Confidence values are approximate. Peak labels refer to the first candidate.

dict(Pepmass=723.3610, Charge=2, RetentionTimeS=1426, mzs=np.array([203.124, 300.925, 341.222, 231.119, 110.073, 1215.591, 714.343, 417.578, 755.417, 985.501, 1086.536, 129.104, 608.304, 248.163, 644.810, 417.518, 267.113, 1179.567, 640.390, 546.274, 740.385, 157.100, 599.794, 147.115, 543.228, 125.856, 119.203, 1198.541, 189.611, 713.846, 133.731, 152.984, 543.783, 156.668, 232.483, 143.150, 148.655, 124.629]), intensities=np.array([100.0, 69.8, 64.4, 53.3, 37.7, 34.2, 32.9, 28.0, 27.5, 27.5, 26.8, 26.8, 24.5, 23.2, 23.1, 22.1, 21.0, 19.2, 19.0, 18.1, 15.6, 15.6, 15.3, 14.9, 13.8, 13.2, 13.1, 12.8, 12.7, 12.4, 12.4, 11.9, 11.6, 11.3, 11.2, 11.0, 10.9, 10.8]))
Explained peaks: 129.104 y(1)-H2O, 147.115 y(1), 203.124 a(2), 231.119 b(2), 341.222 y(3), 543.783 y(10) 2+, 599.794 y(11)-NH3 2+, 608.304 y(11) 2+, 640.390 y(6), 714.343 precursor-H2O 2+, 755.417 y(7), 985.501 y(9), 1086.536 y(10), 1215.591 y(11)
Possible sequences:
1) MVETTEDGNKPPK [0.99]
Mods: none; Monoisotopic mass: 1444.6868 Da; Explained intensity: 51%; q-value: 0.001; Source protein: Amino acid permease (KII88_03640, A0AB35FYB8); Location: 1-13; Observed mass: 1444.707 Da; Order not fixed by the main ion series: M1-V2, T5-E6, G8-K10

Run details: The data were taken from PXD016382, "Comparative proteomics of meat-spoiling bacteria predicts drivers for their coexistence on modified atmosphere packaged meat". Recorded for this sample: material: bacterial cells; medium: meat simulation medium; time: exponential growth phase. The proteins underwent trypsin digestion. Instrument = Q Exactive HF-X; fragmentation = HCD.